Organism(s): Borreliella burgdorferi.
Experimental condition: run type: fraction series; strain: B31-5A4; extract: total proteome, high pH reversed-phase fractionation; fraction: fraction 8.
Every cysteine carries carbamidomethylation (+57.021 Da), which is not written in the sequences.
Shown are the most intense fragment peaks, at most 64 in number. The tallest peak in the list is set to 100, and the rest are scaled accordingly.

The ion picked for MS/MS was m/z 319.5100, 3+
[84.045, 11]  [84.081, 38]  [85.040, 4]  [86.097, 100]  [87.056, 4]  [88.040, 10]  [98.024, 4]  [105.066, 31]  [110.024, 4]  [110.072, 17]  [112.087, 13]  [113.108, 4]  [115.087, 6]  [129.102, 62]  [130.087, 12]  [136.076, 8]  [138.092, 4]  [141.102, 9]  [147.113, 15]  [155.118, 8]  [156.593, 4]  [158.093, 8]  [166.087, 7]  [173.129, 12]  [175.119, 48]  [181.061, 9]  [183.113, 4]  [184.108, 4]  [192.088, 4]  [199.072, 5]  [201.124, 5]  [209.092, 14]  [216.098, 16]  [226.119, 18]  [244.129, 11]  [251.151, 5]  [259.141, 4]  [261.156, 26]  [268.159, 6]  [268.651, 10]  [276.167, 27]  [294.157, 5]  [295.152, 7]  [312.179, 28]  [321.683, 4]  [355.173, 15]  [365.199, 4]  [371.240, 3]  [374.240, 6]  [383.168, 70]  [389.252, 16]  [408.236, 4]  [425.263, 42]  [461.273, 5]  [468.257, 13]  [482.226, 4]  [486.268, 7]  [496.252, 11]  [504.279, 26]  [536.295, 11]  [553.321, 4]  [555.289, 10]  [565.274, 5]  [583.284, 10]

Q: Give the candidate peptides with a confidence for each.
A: [Glu->pyro-Glu]-EDRLSINK [0.99]

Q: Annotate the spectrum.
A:
147.113	y1
261.156	y2
374.240	y3
461.273	y4
383.168	b3
192.088	b3(2+)
496.252	b4
583.284	b5
129.102	y1-H2O
130.087	y1-NH3
244.129	y2-NH3
565.274	b5-H2O
84.045	a1
199.072	a2
355.173	a3
468.257	a4
555.289	a5
84.081	imm(K-NH3)
86.097	imm(L/I)
87.056	imm(N)
88.040	imm(D)
112.087	imm(R-NH3)